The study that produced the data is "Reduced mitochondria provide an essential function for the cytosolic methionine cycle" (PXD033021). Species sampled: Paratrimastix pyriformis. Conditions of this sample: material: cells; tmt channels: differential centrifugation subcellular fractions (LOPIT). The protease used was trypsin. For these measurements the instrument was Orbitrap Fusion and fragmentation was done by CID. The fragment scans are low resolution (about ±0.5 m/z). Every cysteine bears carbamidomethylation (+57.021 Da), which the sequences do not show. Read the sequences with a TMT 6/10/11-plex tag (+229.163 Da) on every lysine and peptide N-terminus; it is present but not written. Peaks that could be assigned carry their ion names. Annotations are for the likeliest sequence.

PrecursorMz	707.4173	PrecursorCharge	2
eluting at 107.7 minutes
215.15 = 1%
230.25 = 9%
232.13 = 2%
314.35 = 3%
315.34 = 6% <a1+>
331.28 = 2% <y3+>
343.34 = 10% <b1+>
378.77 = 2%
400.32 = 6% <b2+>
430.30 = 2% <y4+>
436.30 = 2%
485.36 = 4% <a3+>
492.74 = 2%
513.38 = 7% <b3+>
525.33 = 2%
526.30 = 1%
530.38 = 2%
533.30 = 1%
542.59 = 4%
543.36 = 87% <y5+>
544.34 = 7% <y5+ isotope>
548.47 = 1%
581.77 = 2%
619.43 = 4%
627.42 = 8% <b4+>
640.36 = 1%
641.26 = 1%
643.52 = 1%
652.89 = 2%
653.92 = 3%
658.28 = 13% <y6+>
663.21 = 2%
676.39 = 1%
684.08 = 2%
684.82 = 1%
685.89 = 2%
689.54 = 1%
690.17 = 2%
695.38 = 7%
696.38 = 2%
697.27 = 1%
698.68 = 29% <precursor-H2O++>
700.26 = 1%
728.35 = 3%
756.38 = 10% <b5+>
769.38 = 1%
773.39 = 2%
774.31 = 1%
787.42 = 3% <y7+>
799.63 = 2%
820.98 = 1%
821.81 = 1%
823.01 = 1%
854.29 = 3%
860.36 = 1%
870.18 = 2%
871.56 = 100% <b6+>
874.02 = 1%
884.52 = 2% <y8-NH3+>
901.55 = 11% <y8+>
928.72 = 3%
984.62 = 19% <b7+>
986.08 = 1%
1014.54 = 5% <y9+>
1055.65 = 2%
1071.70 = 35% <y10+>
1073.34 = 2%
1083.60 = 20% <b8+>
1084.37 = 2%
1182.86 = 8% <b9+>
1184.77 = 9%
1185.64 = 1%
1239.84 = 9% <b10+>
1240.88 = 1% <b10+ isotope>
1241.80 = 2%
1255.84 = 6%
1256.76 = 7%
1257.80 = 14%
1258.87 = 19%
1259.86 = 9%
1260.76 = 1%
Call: LGLNEDLVVGR [very strong]
Modified residues: only the fixed ones
Formula: C59[13C]4H109N16[15N]O19
Calculated monoisotopic mass: 1412.8190 Da
Precursor error: +0.7 ppm
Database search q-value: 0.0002
Species: Paratrimastix pyriformis
Order not fixed by the main ion series: none